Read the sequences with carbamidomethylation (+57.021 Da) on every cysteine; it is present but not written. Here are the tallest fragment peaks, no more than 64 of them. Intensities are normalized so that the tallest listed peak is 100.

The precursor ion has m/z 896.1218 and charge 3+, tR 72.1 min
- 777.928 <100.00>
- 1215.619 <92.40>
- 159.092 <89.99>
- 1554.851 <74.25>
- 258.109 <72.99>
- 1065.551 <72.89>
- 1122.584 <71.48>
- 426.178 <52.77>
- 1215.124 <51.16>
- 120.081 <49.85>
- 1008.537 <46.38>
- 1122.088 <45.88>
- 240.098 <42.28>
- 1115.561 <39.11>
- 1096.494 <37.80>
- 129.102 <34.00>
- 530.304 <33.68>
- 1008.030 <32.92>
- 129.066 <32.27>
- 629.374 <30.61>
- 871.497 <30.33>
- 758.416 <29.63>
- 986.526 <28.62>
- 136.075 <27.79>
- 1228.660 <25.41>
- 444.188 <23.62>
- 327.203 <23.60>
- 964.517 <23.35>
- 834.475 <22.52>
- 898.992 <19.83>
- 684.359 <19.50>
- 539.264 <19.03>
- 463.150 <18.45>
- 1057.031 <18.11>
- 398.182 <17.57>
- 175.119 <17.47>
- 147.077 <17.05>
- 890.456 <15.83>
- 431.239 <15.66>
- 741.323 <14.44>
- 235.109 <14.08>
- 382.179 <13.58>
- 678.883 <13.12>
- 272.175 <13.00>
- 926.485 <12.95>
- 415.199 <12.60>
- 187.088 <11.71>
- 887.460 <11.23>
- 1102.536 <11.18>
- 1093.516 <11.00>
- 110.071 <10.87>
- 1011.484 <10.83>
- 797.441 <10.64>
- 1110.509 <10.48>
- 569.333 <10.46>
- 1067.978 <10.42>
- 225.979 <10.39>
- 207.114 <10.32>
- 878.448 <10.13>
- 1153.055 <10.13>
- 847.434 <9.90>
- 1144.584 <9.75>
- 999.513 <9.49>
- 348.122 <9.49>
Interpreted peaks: y1+ +R = 175.12, y3+ +QQ = 431.24, y4+ +V = 530.30, y5+ +V = 629.37, y6+ +E = 758.42, y7+ +L = 871.50, y8+ +D = 986.53, y9+ +E = 1115.56, y10+ +L = 1228.66, y11++ +K = 678.88, y13+ +PT = 1554.85, y13++ = 777.93, y14++ +I = 834.48, y15++ +E = 898.99, y16++ +M = 964.52, y17++ +S = 1008.03, y18++ +D = 1065.55, y19++ +L = 1122.09, y20++ +W = 1215.12, b2+ +EQ = 258.11, b3+ +W = 444.19, y17-NH3++ = 999.51, y18-NH3++ = 1057.03, b2-H2O+ = 240.10, b3-H2O+ = 426.18, b4-H2O+ = 539.26, b6-H2O+ = 741.32, parent-NH3+++ = 890.46, internal PTK = 327.20, internal SME = 348.12, internal WLD = 415.20, internal DSME = 463.15, internal PTKLE = 569.33, internal PTKLED = 684.36, imm. W = 159.09, y17++ isotope = 1008.54, y19++ isotope = 1122.58, y20++ isotope = 1215.62
Best candidate: EQWLDSMEIPTKLEDLEVVQQR
Estimated confidence: 99%
Modified residues: none
Monoisotopic mass: 2685.3320 Da
Error: +4.3 ppm
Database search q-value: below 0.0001
Measured neutral mass: 2685.344 Da

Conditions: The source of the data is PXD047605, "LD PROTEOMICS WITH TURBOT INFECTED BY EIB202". The sample was prepared from Scophthalmus maximus. Sample conditions: material: liver lipid droplets; time: 48 hours post-injection; treatment: PBS injection (control). The protein sample was treated with trypsin for digestion. Instrument: Q Exactive HF (fragmentation by HCD).